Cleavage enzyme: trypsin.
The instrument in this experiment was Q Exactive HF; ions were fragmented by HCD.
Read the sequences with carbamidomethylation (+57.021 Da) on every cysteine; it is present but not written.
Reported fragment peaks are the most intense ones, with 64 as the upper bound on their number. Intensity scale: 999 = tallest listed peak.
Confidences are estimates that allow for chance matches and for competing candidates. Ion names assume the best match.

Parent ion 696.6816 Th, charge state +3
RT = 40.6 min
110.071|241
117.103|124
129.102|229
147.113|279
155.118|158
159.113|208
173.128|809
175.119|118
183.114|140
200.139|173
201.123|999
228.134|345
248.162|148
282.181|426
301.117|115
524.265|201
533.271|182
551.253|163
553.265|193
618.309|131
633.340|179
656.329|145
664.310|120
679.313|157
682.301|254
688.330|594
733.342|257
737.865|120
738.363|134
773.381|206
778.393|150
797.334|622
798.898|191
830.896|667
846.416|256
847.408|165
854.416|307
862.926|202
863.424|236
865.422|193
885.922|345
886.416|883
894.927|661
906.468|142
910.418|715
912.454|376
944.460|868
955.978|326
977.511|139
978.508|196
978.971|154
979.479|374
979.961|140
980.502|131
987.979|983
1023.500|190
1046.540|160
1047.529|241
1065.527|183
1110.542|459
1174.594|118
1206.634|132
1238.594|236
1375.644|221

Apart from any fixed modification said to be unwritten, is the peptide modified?
Yes, modified as follows: oxidation on M16.

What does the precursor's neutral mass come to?
Result 2087.023 Da; calc: (m/z − 1.00728) × 3.

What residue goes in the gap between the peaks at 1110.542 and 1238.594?
The gap comes to 128.052. The residue that fits is glutamine (Q), residue mass 128.059.

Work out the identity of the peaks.
147.11 -> y1 +K; 248.16 -> y2 +T; 553.27 -> y5 +SM(+15.99)A; 682.30 -> y6 +E; 797.33 -> y7 +D; 910.42 -> y8 +I; 1023.50 -> y9 +I; 1110.54 -> y10 +S; 1238.59 -> y11 +Q; 1375.64 -> y12 +H; 688.33 -> y12++; 737.87 -> y13++ +V; 773.38 -> y14++ +A; 830.90 -> y15++ +D; 894.93 -> y16++ +Q; 944.46 -> y17++ +V; 987.98 -> y18++ +S; 201.12 -> b2 +LS; 978.51 -> b9; 1065.53 -> b10 +S; 533.27 -> b10++; 129.10 -> y1-H2O; 618.31 -> y6-CH4SO; 846.42 -> y8-CH4SO; 1046.54 -> y10-CH4SO; 1174.59 -> y11-CH4SO; 656.33 -> y12-CH4SO++; 798.90 -> y15-CH4SO++; 862.93 -> y16-CH4SO++; 885.92 -> y16-H2O++; 886.42 -> y16-NH3++; 912.45 -> y17-CH4SO++; 955.98 -> y18-CH4SO++; 978.97 -> y18-H2O++; 183.11 -> b2-H2O; 282.18 -> b3-H2O; 1047.53 -> b10-H2O; 524.27 -> b10-H2O++; 173.13 -> a2; 200.14 -> internal-VQ-CO; 228.13 -> internal-VQ; 110.07 -> immonium H; 738.36 -> y13++ M+1; 863.42 -> y16-CH4SO++ M+1

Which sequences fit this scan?
LSVQDAVHQSIIDESM(+15.99)ATK
Conf.: firm, 99%

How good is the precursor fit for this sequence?
Against the calculated m/z of 696.6808, the error is +1.2 ppm.